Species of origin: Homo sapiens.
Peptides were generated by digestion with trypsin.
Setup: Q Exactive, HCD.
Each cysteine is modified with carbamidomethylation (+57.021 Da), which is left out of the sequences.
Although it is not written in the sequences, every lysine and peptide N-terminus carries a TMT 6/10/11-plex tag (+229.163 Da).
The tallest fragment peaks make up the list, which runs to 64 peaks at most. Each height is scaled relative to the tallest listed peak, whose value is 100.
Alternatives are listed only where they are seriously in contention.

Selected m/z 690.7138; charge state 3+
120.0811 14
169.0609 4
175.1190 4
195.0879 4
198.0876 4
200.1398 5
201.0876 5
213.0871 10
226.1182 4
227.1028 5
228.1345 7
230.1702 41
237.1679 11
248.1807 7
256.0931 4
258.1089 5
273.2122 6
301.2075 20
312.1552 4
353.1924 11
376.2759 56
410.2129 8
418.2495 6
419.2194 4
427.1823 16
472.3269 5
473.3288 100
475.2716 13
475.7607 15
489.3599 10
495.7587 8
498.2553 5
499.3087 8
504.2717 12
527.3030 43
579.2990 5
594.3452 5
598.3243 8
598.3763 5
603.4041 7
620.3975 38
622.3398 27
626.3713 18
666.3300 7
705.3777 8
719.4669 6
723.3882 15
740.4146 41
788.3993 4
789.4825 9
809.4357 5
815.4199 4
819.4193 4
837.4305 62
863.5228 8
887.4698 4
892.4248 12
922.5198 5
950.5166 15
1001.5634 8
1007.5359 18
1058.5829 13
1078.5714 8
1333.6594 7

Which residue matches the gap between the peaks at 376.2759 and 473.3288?
The gap comes to 97.0529. The residue that fits is proline (P), residue mass 97.0528.

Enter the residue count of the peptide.
Residue count: 16.

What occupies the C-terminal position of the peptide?
Lysine (K).

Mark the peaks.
{"y1 +K": 376.2759, "y2 +P": 473.3288, "y2++": 237.1679, "y3 +F": 620.3975, "y4 +V": 719.4669, "y6 +GS": 863.5228, "b2 +ST": 418.2495, "b3 +G": 475.2716, "b4 +F": 622.3398, "b5 +T": 723.3882, "b6 +N": 837.4305, "b7 +L": 950.5166, "b8 +G": 1007.5359, "b9 +A": 1078.5714, "b5-H2O": 705.3777, "b6-H2O": 819.4193, "b12-H2O": 1333.6594, "a4": 594.3452, "a6": 809.4357, "a7": 922.5198, "int. NL-CO": 200.1398, "int. AE": 201.0876, "int. NL": 228.1345, "int. GAE": 258.1089, "imm F": 120.0811, "tag ion": 230.1702}

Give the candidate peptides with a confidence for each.
1) STGFTNLGAEGSVFPK | 99%

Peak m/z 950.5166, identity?
Peak m/z 950.5166 -> b7: the first 7 residues (STGFTNL), charge 1+.

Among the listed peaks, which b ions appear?
b2, b3, b4, b5, b6, b7, b8 and b9.